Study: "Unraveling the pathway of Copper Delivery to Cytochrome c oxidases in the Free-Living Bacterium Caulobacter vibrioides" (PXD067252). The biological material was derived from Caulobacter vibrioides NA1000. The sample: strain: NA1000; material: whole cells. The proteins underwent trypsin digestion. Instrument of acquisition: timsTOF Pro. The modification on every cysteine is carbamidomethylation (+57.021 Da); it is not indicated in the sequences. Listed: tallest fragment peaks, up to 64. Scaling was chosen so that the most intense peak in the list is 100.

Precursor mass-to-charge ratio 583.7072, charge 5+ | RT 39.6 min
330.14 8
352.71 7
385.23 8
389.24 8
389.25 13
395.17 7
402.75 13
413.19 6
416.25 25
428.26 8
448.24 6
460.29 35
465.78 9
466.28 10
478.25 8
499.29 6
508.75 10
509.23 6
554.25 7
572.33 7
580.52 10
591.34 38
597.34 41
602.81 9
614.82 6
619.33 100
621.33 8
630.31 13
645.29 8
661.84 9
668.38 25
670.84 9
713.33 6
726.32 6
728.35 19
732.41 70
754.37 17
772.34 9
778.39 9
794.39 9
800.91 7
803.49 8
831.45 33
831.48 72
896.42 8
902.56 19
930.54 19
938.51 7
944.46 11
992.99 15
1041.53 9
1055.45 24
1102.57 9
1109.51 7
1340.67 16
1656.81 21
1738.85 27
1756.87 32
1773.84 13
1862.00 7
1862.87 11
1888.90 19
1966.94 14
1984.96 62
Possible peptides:
#1 LDRPHLVVPMTTVDHTGDVYAHALTR (0.99)
Calculated mass: 2913.4919 Da | Precursor mass error: +2.6 ppm | Explained intensity: 69% | Backbone bonds with an ion: 16 of 25 | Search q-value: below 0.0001 | Source protein: PemK-family protein (CCNA_03255, A0A0H3CBX1) | Taxon: Caulobacter vibrioides | Measured neutral mass: 2913.500 Da
Fragment matches: 385.23 is b3, 389.25 is y3, 416.25 is b7++, 460.29 is y4, 465.78 is b8++, 466.28 is b8++ M+1, 591.34 is a5, 597.34 is y5, 619.33 is b5, 645.29 is int. PMTTVD, 661.84 is y12-H2O++, 668.38 is y6, 670.84 is y12++, 728.35 is y13++, 732.41 is b6, 803.49 is a7, 831.45 is y7, 831.48 is b7, 902.56 is a8, 930.54 is b8, 944.46 is y17++, 992.99 is b18++, 1102.57 is y10, 1340.67 is y12, 1738.85 is y16-H2O, 1756.87 is y16, 1966.94 is b18-H2O, 1984.96 is b18